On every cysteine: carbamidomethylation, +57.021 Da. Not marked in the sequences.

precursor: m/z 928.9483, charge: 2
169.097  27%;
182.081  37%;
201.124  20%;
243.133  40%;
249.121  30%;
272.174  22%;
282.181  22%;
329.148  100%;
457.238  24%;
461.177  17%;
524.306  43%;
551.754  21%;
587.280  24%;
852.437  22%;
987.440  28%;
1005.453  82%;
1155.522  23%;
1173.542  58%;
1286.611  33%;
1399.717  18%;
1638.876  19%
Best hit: IGDQEFDSLPALLEFY, probable, 90%
Modifications: none; Mass error: -3.2 ppm; Bonds covered: 6 of 15; Measured neutral mass: 1855.882 Da
Explained peaks:
169.097  int(PA)
182.081  y1
201.124  int(SL)
243.133  int(LE)
282.181  int(LPA)
329.148  y2
524.306  int(PALLE)
852.437  y7
987.440  b9-H2O
1005.453  b9
1155.522  b11-H2O
1173.542  b11
1286.611  b12
1399.717  b13

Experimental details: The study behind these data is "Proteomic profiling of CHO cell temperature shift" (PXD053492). Biological source: Cricetulus griseus. Recorded for this sample: strain: CHO-K1 (monoclonal antibody producing); material: cells; medium: SFM-II; treatment: temperature shift to 31 °C. Proteins were digested with trypsin. MS2 spectra: HCD, acquired on Orbitrap Eclipse.